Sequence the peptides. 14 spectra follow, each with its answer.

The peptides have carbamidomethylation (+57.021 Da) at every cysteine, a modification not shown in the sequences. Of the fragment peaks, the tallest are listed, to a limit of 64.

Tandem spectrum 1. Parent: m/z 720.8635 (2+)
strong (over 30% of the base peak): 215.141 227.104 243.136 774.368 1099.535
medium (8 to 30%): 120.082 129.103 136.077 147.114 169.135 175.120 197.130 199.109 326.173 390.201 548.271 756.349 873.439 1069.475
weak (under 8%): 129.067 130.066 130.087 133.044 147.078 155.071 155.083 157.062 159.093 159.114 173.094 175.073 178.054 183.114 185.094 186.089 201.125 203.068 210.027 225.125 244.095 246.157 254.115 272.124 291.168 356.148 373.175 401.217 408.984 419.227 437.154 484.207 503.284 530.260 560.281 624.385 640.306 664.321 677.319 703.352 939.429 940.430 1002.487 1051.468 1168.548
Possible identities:
1. ELVPEVPEEQGSK [very high, 99%]
Molecular formula: C62H101N15O24
Monoisotopic mass: 1439.7144 Da
Precursor neutral mass: 1439.712 Da
Peak identities: 147.114 y1, 291.168 y3, 419.227 y4, 548.271 y5, 677.319 y6, 774.368 y7, 873.439 y8, 1002.487 y9, 1099.535 y10, 243.136 b2, 129.103 y1-H2O, 130.087 y1-NH3, 401.217 y4-H2O, 530.260 y5-H2O, 225.125 b2-H2O, 215.141 a2, 169.135 int VP-CO, 186.089 int QG, 197.130 int VP, 199.109 int PE-CO, 227.104 int PE, 326.173 int VPE, 356.148 int PEE, 484.207 int PEEQ

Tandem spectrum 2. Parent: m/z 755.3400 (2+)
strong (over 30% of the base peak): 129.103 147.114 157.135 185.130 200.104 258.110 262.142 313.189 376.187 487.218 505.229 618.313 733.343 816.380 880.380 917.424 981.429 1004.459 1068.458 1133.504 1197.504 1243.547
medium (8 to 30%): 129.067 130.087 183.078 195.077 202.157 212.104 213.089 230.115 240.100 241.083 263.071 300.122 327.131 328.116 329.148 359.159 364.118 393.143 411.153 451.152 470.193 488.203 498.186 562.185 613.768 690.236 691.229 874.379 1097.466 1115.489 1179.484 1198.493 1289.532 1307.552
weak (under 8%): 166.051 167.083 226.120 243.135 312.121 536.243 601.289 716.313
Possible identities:
1. LAQESTM(+15.99)DIENDK [very high, 99%]
Molecular formula: C60H100N16O27S
Monoisotopic mass: 1508.6665 Da
Precursor neutral mass: 1508.665 Da
Peak identities: 147.114 y1, 262.142 y2, 376.187 y3, 505.229 y4, 618.313 y5, 733.343 y6, 880.380 y7, 981.429 y8, 1068.458 y9, 1197.504 y10, 185.130 b2, 313.189 b3, 129.103 y1-H2O, 130.087 y1-NH3, 359.159 y3-NH3, 487.218 y4-H2O, 488.203 y4-NH3, 601.289 y5-NH3, 716.313 y6-NH3, 816.380 y7-CH4SO, 917.424 y8-CH4SO, 1004.459 y9-CH4SO, 1133.504 y10-CH4SO, 1179.484 y10-H2O, 1307.552 y11-H2O, 157.135 a2, 200.104 int AQ, 230.115 int QE-CO, 240.100 int QE-H2O, 243.135 int IE, 258.110 int QE, 263.071 int M(+15.99)D, 329.148 int AQE, 364.118 int TM(+15.99)D, 451.152 int STM(+15.99)D

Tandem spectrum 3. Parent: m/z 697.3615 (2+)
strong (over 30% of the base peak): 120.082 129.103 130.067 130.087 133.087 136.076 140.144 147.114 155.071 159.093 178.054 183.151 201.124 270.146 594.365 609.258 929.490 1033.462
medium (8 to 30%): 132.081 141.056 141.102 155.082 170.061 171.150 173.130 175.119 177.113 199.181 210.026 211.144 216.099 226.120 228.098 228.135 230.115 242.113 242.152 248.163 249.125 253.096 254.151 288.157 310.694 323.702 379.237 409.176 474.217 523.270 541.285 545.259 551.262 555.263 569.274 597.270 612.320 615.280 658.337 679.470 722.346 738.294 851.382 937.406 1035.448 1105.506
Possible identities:
1. SSLLSALLAEM(+15.99)DK [high, 90%]
Molecular formula: C59H104N14O22S
Monoisotopic mass: 1392.7170 Da
Precursor neutral mass: 1392.708 Da
Peak identities: 147.114 y1, 409.176 y3, 609.258 y5, 722.346 y6, 288.157 b3, 129.103 y1-H2O, 130.087 y1-NH3, 545.259 y5-CH4SO, 270.146 b3-H2O

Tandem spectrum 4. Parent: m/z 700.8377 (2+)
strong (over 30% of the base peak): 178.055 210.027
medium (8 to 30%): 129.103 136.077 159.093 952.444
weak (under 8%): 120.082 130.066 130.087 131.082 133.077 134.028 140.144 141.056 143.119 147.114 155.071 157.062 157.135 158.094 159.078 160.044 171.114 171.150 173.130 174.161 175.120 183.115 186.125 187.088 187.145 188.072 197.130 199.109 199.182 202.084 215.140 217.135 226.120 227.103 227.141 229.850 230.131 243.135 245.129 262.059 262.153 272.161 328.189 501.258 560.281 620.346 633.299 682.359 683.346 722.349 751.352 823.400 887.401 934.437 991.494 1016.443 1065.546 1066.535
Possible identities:
1. SAIIETYVM(+15.99)DSR [high, 90%]
Molecular formula: C59H97N15O22S
Monoisotopic mass: 1399.6653 Da
Precursor neutral mass: 1399.661 Da
Peak identities: 175.120 y1, 262.153 y2, 887.401 y7, 1016.443 y8, 159.078 b2, 272.161 b3, 158.094 y1-NH3, 245.129 y2-NH3, 722.349 y6-CH4SO, 823.400 y7-CH4SO, 952.444 y8-CH4SO, 131.082 a2, 136.077 Imm-Y

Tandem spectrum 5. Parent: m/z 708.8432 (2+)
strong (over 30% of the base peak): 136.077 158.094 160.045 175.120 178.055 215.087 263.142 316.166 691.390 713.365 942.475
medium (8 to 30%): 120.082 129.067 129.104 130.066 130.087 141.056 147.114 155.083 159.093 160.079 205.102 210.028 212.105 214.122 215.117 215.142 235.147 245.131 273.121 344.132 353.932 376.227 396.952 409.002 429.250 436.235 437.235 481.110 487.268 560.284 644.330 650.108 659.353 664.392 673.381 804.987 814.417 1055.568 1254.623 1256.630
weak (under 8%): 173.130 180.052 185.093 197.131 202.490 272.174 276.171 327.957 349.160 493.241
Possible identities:
1. MTEIQTPENTPR [very high, 99%]
Molecular formula: C58H97N17O22S
Monoisotopic mass: 1415.6715 Da
Precursor neutral mass: 1415.672 Da
Peak identities: 175.120 y1, 272.174 y2, 487.268 y4, 713.365 y6, 814.417 y7, 942.475 y8, 1055.568 y9, 158.094 y1-NH3, 215.087 b2-H2O, 344.132 b3-H2O, 205.102 a2

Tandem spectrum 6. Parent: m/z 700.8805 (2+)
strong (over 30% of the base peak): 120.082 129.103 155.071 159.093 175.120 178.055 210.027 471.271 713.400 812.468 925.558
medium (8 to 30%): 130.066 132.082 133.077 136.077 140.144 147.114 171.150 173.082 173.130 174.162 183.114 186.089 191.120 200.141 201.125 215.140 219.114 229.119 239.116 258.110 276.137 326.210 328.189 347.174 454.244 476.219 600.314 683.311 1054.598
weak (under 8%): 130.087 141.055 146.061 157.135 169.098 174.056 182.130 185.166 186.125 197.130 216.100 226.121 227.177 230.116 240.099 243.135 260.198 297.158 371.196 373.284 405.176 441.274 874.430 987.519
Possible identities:
1. AFQELVLEPAQR [very high, 99%]
Molecular formula: C63H101N17O19
Monoisotopic mass: 1399.7460 Da
Precursor neutral mass: 1399.746 Da
Peak identities: 175.120 y1, 471.271 y4, 600.314 y5, 713.400 y6, 812.468 y7, 925.558 y8, 1054.598 y9, 219.114 b2, 347.174 b3, 476.219 b4, 454.244 y4-NH3, 191.120 a2, 297.158 int PAQ, 371.196 int QEL, 120.082 Imm-F

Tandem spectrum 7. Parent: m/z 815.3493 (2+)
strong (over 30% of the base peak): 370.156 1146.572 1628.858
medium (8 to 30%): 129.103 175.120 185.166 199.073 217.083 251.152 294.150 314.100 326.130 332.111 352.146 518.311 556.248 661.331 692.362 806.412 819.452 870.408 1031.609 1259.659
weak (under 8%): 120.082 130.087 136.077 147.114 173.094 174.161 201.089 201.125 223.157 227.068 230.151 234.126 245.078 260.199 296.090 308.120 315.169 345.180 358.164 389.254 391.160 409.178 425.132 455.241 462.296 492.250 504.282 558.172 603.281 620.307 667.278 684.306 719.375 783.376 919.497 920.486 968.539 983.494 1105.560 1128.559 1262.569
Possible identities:
1. EDSEDALSVQFDM(+15.99)K [very high, 99%]
Molecular formula: C67H104N16O29S
Monoisotopic mass: 1628.6876 Da
Precursor neutral mass: 1628.684 Da
Peak identities: 147.114 y1, 294.150 y2, 409.178 y3, 556.248 y4, 684.306 y5, 783.376 y6, 870.408 y7, 983.494 y8, 492.250 y8++, 245.078 b2, 332.111 b3, 129.103 y1-H2O, 130.087 y1-NH3, 230.151 y2-CH4SO, 345.180 y3-CH4SO, 620.307 y5-CH4SO, 667.278 y5-NH3, 719.375 y6-CH4SO, 806.412 y7-CH4SO, 919.497 y8-CH4SO, 1105.560 y10-CH4SO, 227.068 b2-H2O, 314.100 b3-H2O, 558.172 b5-H2O, 217.083 a2, 120.082 Imm-F

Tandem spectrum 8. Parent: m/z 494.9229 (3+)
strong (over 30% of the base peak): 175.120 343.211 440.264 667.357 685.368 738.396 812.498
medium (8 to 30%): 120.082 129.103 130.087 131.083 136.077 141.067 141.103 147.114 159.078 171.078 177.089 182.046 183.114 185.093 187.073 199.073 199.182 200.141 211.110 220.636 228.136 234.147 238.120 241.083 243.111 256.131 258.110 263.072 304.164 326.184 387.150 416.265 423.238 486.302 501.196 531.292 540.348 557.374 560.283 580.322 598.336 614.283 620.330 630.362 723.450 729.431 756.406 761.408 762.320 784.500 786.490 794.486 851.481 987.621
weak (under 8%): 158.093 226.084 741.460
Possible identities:
1. INQEELASGTPPAR [very high, 99%]
Molecular formula: C62H103N19O23
Monoisotopic mass: 1481.7474 Da
Precursor neutral mass: 1481.747 Da
Peak identities: 175.120 y1, 343.211 y3, 440.264 y4, 220.636 y4++, 598.336 y6, 685.368 y7, 756.406 y8, 228.136 b2, 614.283 b5, 158.093 y1-NH3, 326.184 y3-NH3, 423.238 y4-NH3, 580.322 y6-H2O, 667.357 y7-H2O, 738.396 y8-H2O, 851.481 y9-H2O, 211.110 b2-NH3, 200.141 a2, 131.083 int AS-CO, 141.067 int AS-H2O, 159.078 int AS, 238.120 int GTP-H2O, 243.111 int NQ, 256.131 int GTP, 258.110 int QE, 501.196 int NQEE

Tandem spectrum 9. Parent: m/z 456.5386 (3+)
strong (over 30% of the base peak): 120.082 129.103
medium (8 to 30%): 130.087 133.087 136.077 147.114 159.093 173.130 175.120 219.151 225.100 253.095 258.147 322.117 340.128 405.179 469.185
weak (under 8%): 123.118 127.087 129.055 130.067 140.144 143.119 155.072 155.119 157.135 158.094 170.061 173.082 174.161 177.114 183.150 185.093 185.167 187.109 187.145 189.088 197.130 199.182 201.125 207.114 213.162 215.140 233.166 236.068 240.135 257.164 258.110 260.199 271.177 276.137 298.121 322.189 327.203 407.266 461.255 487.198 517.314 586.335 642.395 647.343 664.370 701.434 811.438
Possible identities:
1. DHSFFGSEWQK [very high, 99%]
Molecular formula: C63H82N16O19
Monoisotopic mass: 1366.5942 Da
Precursor neutral mass: 1366.594 Da
Peak identities: 147.114 y1, 461.255 y3, 253.095 b2, 340.128 b3, 487.198 b4, 129.103 y1-H2O, 130.087 y1-NH3, 257.164 y2-H2O, 258.147 y2-NH3, 322.117 b3-H2O, 469.185 b4-H2O, 225.100 a2, 120.082 Imm-F, 159.093 Imm-W

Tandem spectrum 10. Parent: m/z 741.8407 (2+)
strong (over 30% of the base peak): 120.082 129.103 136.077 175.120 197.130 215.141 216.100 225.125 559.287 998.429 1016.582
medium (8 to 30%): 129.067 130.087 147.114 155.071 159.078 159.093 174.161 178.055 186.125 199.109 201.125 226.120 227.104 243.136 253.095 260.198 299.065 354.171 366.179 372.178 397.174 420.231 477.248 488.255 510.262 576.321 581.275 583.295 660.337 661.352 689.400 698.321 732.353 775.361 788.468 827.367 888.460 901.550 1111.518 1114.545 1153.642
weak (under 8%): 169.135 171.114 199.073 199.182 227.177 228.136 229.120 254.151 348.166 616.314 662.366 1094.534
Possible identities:
1. EIELGNEDYCIK [very high, 99%]
Molecular formula: C63H99N15O24S
Monoisotopic mass: 1481.6708 Da
Precursor neutral mass: 1481.667 Da
Peak identities: 147.114 y1, 260.198 y2, 420.231 y3, 583.295 y4, 698.321 y5, 827.367 y6, 998.429 y8, 1111.518 y9, 243.136 b2, 372.178 b3, 129.103 y1-H2O, 130.087 y1-NH3, 225.125 b2-H2O, 354.171 b3-H2O, 215.141 a2, 136.077 Imm-Y

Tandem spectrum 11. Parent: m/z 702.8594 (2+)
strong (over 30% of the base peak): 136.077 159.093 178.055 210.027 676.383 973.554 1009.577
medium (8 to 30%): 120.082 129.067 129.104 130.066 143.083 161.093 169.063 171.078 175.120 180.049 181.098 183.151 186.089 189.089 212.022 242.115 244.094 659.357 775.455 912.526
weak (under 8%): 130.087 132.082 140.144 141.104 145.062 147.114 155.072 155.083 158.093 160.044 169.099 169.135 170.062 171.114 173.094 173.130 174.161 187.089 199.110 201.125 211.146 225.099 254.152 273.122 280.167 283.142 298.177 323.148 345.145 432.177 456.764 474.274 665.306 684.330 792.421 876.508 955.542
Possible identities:
1. STAGDPTVPGSLFR [high, 90%]
Molecular formula: C61H97N17O21
Monoisotopic mass: 1403.7045 Da
Precursor neutral mass: 1403.704 Da
Peak identities: 175.120 y1, 676.383 y6, 775.455 y7, 876.508 y8, 973.554 y9, 189.089 b2, 432.177 b5, 158.093 y1-NH3, 659.357 y6-NH3, 955.542 y9-H2O, 171.078 b2-H2O, 242.115 b3-H2O, 161.093 a2, 244.094 int AGD, 254.152 int VPG, 280.167 int PTV-H2O, 298.177 int PTV, 345.145 int TAGD, 120.082 Imm-F

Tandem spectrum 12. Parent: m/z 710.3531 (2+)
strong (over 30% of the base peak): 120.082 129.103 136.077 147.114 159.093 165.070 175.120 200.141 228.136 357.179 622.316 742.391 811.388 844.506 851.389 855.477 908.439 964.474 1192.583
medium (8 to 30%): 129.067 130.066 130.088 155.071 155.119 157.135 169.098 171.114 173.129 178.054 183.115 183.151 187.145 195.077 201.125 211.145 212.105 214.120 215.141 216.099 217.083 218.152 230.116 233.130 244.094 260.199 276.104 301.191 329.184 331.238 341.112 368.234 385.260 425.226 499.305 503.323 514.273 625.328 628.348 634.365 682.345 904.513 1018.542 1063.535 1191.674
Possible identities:
1. M(+15.99)QDNAPLMTALAK [high, 90%]
Molecular formula: C59H102N16O20S2
Monoisotopic mass: 1418.6898 Da
Precursor neutral mass: 1418.692 Da
Peak identities: 147.114 y1, 218.152 y2, 331.238 y3, 503.323 y5, 634.365 y6, 844.506 y8, 276.104 b2, 129.103 y1-H2O, 130.088 y1-NH3, 200.141 y2-H2O, 201.125 y2-NH3, 212.105 b2-CH4SO

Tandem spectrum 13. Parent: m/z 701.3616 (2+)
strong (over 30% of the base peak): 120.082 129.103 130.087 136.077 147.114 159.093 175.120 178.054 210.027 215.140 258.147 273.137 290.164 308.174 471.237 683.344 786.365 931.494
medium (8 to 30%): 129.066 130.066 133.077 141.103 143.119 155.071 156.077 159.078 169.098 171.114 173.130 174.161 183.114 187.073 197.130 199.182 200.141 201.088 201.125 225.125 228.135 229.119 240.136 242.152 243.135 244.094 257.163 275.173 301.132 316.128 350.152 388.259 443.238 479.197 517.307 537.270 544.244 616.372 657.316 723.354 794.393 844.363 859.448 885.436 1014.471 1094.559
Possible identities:
1. GIHYWEVELQK [very high, 99%]
Molecular formula: C66H96N16O18
Monoisotopic mass: 1400.7089 Da
Precursor neutral mass: 1400.709 Da
Peak identities: 147.114 y1, 275.173 y2, 388.259 y3, 517.307 y4, 616.372 y5, 931.494 y7, 1094.559 y8, 171.114 b2, 308.174 b3, 471.237 b4, 657.316 b5, 786.365 b6, 885.436 b7, 1014.471 b8, 129.103 y1-H2O, 130.087 y1-NH3, 257.163 y2-H2O, 258.147 y2-NH3, 290.164 b3-H2O, 143.119 a2, 201.125 int EV-CO, 215.140 int EL-CO, 225.125 int EL-H2O, 229.119 int EV, 242.152 int LQ, 243.135 int EL, 273.137 int HY-CO, 301.132 int HY, 350.152 int YW, 479.197 int YWE, 544.244 int WEVE, 136.077 Imm-Y, 159.093 Imm-W

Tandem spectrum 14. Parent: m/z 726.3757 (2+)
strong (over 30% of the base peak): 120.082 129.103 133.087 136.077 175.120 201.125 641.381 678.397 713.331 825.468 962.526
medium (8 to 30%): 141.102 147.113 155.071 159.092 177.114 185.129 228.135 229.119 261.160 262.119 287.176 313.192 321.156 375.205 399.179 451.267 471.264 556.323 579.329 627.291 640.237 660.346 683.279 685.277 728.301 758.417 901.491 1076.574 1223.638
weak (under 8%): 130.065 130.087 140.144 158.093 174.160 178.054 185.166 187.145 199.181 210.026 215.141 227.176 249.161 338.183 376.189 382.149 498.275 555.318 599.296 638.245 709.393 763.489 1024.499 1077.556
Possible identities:
1. DIFNHFVQLYR [very high, 99%]
Molecular formula: C69H98N18O17
Monoisotopic mass: 1450.7357 Da
Precursor neutral mass: 1450.737 Da
Peak identities: 175.120 y1, 338.183 y2, 451.267 y3, 579.329 y4, 678.397 y5, 825.468 y6, 962.526 y7, 1076.574 y8, 1223.638 y9, 229.119 b2, 376.189 b3, 627.291 b5, 158.093 y1-NH3, 321.156 y2-NH3, 660.346 y10-NH3++, 201.125 a2, 599.296 a5, 228.135 int VQ, 261.160 int IF, 262.119 int FN, 375.205 int IFN, 399.179 int FNH, 120.082 Imm-F, 136.077 Imm-Y

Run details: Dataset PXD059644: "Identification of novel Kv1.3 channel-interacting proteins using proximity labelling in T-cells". Sample: Homo sapiens. The peptides come from proteins digested with trypsin. Which instrument? Q Exactive. Note that fragments of known charge are reported as if singly charged.